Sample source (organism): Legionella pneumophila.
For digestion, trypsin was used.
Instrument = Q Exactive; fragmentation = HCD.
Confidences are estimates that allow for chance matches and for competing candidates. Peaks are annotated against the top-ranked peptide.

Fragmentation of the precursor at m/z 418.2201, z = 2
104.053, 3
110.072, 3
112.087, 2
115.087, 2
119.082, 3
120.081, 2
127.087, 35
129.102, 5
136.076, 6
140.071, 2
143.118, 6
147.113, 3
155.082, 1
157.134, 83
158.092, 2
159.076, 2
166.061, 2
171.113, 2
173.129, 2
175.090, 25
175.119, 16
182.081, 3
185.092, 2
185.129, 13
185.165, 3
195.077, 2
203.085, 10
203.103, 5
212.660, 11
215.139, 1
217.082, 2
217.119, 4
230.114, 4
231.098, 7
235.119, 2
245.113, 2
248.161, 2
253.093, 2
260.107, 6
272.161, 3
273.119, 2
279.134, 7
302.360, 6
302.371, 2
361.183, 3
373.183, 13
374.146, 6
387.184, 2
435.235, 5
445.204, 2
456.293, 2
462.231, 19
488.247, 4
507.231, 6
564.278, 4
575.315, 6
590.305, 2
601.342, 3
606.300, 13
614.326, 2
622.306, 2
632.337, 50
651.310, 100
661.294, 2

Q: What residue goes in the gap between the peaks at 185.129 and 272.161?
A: They sit 87.032 apart, and that matches serine (S) (residue mass 87.032).

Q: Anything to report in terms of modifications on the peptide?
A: Nope.

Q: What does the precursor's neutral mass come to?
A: 834.426 Da. Working: subtract the proton mass 1.00728 from the m/z, then multiply by 2.

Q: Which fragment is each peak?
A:
- y1 +Y, 182.081
- y2 +P, 279.134
- y3 +R, 435.235
- y4 +E, 564.278
- y5 +S, 651.310
- b2 +AI, 185.129
- b3 +S, 272.161
- a2, 157.134
- int SE, 217.082
- int SER, 373.183
- imm R-NH3, 112.087
- imm Y, 136.076

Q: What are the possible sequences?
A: AISERPY - 95%

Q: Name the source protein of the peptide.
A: NAD-glutamate dehydrogenase (I8Y58_000281, A0AAN5R3E6), residues 598 to 604; it is shared, with other genes numbering 5.